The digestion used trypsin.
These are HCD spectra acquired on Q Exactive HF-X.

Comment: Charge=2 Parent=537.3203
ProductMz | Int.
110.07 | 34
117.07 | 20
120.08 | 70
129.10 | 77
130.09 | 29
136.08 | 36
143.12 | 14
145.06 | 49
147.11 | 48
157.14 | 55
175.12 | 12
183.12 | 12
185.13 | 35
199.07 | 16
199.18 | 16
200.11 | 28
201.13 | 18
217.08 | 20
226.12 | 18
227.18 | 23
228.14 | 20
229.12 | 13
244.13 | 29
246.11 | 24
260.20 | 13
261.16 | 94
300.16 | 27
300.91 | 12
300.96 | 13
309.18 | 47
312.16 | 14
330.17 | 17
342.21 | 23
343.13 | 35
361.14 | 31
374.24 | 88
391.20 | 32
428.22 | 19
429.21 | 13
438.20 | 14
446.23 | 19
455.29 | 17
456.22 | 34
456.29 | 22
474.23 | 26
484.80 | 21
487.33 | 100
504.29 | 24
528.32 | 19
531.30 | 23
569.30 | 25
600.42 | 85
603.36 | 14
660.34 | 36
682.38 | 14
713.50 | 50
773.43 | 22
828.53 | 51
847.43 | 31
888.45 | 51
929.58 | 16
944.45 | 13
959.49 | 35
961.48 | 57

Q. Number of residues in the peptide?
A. Peptide length = 10 residues.

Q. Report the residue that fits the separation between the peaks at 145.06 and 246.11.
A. Subtraction gives 101.05, which matches the residue mass of threonine (T) (101.05).

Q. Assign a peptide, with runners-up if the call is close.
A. SGTDLIILNK
Probability: 99%
Alternative assignments: n/a

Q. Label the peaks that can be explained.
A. 117.07 -> a2, 129.10 -> y1-H2O, 130.09 -> y1-NH3, 145.06 -> b2, 147.11 -> y1, 199.07 -> internal TD-H2O, 199.18 -> internal LI-CO, 201.13 -> internal DL-CO, 217.08 -> internal TD, 227.18 -> internal LI, 228.14 -> internal LN, 229.12 -> internal DL, 244.13 -> y2-NH3, 246.11 -> b3, 261.16 -> y2, 312.16 -> internal TDL-H2O, 330.17 -> internal TDL, 342.21 -> internal DLI, 343.13 -> b4-H2O, 361.14 -> b4, 374.24 -> y3, 446.23 -> a5, 455.29 -> internal DLII, 456.22 -> b5-H2O, 456.29 -> y8-H2O²⁺, 474.23 -> b5, 484.80 -> y9-H2O²⁺, 487.33 -> y4, 528.32 -> prec-H2O²⁺, 569.30 -> b6-H2O, 600.42 -> y5, 682.38 -> b7-H2O, 713.50 -> y6, 828.53 -> y7, 929.58 -> y8

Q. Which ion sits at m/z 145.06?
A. The peak at m/z 145.06 is the ion b2, which here means the first 2 residues (SG), charge 1+.

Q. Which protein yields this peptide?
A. N-acetylmuramoyl-L-alanine amidase (C122C_0624, A0ABN1Q6R9, Leuconostoc gasicomitatum), residues 61 to 70 (not unique: other genes encoding it, 1).